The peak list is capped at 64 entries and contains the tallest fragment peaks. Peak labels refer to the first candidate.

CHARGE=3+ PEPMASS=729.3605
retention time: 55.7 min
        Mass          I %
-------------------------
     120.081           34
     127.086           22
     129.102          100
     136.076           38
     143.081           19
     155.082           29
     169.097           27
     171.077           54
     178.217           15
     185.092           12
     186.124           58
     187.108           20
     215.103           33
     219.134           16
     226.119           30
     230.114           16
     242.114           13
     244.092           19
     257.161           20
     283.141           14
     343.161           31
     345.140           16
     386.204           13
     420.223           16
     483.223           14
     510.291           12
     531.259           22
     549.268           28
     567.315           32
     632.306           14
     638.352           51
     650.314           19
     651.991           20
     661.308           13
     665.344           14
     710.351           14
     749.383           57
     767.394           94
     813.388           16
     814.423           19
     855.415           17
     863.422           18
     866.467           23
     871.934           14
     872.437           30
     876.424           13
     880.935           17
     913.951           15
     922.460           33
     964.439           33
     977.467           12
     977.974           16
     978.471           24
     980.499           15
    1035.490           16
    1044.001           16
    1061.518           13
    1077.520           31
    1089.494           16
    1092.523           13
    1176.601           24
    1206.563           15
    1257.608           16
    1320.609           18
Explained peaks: 767.394 (y7), 186.124 (int GK), 749.383 (y7-18), 638.352 (y6), 136.076 (Imm-Y), 215.103 (b2), 922.460 (y16^2), 567.315 (y5), 1077.520 (y10-17), 343.161 (b3), 978.471 (y17-17^2 iso1), 866.467 (y8), 187.108 (a2), 257.161 (int AGK), 244.092 (int DQ), 814.423 (y14^2), 863.422 (y15-17^2), 1320.609 (b11), 420.223 (int AGKY), 1035.490 (y18-17^2), 230.114 (int QT), 977.974 (y17-17^2), 1044.001 (y18^2), 219.134 (y2), 345.140 (int DQT), 1257.608 (y11), 980.499 (y9), 913.951 (y16-17^2), 1206.563 (b10), 871.934 (y15^2), 710.351 (b12^2), 1092.523 (b9), 386.204 (int EAGK), 510.291 (y4)
Match: VDQTDLEKYNNVEAGKYTV, probability 99%
PTMs: none | Formula: C95H148N24O35 | Protein's organism: Homo sapiens

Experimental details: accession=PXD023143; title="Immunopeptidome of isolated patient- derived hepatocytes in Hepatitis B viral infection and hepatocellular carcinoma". Sample: Homo sapiens. Sample details: extract: HLA-I bound peptides (immunoprecipitation). Protease: none. MS/MS on Orbitrap Fusion Lumos, fragmentation by HCD.